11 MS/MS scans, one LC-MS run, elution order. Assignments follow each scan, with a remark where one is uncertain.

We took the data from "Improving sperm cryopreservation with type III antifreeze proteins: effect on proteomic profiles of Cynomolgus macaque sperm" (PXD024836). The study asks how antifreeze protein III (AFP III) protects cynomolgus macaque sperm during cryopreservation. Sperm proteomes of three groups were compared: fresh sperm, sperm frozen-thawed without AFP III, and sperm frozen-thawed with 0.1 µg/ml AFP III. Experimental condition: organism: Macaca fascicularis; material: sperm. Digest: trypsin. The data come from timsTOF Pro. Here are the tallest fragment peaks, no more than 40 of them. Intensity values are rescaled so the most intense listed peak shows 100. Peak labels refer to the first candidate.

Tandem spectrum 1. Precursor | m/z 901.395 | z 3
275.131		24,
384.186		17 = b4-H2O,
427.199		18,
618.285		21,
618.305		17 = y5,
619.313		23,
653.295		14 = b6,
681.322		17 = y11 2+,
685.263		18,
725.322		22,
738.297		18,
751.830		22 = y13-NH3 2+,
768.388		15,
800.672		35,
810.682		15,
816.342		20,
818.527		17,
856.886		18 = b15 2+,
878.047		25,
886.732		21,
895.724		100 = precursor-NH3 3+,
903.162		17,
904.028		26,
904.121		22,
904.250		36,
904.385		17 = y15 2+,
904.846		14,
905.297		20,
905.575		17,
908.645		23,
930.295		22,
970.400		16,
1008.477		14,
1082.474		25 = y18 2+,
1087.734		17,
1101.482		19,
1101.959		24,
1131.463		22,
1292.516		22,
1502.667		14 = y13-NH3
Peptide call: TTAQHNLEC(cam)QASQDKDQEDLQSR
Reliability: possible

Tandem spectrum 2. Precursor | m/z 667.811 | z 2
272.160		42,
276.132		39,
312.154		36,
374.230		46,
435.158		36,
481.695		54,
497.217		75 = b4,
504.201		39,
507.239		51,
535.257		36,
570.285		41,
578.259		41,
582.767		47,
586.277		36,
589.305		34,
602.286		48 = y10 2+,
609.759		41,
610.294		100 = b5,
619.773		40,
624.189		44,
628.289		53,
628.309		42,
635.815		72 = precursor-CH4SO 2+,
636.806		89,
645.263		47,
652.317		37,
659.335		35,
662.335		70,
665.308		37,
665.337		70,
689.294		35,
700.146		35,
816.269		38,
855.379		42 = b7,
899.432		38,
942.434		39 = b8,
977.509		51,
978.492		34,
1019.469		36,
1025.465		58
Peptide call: MVEHLMNSVM(ox)K
Reliability: likely
Alternative assignments: MVEHLM(ox)NSVMK (unlikely)
The doubt is over which residue is modified.

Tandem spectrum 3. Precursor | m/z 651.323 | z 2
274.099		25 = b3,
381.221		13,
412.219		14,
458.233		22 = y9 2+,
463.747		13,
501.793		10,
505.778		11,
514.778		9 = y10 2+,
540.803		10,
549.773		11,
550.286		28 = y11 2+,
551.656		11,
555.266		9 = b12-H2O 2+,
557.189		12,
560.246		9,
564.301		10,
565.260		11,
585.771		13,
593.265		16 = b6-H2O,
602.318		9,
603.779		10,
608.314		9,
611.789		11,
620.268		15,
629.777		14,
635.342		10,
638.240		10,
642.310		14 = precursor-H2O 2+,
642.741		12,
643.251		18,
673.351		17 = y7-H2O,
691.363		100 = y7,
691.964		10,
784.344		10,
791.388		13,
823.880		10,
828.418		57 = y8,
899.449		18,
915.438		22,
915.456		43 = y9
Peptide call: SDAISHGASTSLR
Reliability: probable
Monoisotopic mass: 1300.6371 Da | Order not shown by the fragments: S1-D2, G7-R13

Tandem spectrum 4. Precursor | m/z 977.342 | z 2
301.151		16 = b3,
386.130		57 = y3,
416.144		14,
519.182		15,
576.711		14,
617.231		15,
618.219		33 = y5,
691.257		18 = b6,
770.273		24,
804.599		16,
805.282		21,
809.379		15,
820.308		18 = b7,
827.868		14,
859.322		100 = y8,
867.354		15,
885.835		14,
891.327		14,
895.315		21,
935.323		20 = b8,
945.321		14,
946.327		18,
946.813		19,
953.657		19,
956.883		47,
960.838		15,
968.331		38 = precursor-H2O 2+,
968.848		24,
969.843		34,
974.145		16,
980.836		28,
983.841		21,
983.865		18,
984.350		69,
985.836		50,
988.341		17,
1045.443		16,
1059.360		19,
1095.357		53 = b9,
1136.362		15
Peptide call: GKDTC(cam)EEDC(cam)PGSTMGYM(ox)
Reliability: likely
Alternative assignments: GKDTC(cam)EEDC(cam)PGSTM(ox)GYM (unlikely)
The doubt is over which residue is modified.

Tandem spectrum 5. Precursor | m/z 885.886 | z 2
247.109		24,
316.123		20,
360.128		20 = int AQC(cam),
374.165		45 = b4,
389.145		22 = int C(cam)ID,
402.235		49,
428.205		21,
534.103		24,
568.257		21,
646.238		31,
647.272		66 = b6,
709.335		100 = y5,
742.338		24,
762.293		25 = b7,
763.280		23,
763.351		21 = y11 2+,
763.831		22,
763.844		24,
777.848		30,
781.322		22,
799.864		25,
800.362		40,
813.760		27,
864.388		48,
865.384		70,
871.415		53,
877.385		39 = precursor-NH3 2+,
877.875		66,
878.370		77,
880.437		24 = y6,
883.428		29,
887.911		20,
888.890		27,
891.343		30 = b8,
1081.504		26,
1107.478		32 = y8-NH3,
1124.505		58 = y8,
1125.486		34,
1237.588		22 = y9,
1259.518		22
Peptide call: SSAQC(cam)IDEK(carb)C(cam)FNLR
Reliability: possible

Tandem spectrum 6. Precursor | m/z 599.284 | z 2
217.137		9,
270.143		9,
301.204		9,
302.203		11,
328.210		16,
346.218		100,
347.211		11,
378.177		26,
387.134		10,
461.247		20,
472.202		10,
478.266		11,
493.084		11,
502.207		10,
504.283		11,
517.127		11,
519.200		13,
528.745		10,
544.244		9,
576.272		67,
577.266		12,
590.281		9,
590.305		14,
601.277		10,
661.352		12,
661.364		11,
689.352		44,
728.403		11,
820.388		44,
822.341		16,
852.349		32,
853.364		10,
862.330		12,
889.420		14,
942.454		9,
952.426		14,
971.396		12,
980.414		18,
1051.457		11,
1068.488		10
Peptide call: none found

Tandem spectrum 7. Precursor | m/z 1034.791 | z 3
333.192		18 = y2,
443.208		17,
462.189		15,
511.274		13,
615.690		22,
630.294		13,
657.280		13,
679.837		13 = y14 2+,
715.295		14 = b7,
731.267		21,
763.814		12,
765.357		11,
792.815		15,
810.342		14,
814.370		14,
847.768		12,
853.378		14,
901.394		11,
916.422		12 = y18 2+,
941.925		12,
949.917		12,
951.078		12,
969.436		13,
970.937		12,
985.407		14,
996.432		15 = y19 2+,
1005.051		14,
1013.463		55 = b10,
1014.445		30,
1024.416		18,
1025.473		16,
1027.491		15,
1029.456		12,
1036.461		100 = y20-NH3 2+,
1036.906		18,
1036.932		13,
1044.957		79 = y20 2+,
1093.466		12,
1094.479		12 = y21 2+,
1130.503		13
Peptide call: AQPSM(ox)PSQAVPC(cam)QEDTGPVDAGVASGQSWK at M+1
Reliability: possible

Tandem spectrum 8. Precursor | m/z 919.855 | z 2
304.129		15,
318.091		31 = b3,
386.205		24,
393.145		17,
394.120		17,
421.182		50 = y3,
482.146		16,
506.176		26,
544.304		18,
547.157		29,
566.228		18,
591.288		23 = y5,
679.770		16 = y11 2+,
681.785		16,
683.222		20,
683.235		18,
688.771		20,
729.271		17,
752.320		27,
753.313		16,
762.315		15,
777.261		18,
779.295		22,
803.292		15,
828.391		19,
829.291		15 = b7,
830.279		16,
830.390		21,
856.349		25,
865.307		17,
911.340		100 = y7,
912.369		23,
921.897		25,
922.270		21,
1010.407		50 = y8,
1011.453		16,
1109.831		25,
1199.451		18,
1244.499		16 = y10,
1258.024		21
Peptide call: N(deam)SDYNSFVC(cam)C(cam)AVC(cam)NK
Reliability: likely
Alternative assignments: NSDYN(deam)SFVC(cam)C(cam)AVC(cam)NK (unlikely)
The doubt is over which residue is modified.

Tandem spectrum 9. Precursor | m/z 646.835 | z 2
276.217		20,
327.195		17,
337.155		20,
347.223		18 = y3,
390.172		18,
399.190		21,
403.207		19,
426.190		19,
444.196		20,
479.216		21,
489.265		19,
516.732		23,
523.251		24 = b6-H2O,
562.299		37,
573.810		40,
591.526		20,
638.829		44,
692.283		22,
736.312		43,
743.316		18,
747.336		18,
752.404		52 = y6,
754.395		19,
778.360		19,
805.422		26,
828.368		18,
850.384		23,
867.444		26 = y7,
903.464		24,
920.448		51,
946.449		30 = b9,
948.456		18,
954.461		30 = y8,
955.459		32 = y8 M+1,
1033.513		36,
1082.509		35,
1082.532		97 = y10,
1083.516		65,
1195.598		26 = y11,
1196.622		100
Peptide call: PLGASDYLELSK
Reliability: probable
Monoisotopic mass: 1291.6660 Da | Order not shown by the fragments: G3-A4, Y7-E9, L10-K12

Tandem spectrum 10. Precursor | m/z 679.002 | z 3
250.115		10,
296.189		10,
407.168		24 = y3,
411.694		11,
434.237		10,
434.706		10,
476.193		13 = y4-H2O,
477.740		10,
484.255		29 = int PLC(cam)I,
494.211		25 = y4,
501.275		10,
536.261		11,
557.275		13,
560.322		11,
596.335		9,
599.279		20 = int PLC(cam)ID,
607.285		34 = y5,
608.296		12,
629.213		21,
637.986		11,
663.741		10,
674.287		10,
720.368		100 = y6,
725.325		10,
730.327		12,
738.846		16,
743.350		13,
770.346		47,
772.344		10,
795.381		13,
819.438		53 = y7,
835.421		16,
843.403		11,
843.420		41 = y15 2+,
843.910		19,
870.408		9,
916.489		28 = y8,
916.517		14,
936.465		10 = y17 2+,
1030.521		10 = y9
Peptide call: YSVPLC(cam)IDGNPVLLSHHN
Reliability: probable
Monoisotopic mass: 2033.9993 Da | Order not shown by the fragments: S2-V3, P4-G9, H16-N18

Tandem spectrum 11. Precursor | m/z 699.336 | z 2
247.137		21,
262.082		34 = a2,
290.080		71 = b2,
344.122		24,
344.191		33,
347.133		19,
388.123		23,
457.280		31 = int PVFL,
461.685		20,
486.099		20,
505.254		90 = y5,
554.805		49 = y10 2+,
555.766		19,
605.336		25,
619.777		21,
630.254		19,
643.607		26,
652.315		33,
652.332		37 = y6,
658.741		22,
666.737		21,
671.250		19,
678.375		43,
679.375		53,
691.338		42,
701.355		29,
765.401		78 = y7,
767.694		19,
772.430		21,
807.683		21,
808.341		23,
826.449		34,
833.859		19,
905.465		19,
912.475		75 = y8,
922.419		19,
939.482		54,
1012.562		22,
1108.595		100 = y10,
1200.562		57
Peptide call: C(cam)EPVFLFSVN(deam)GK
Reliability: likely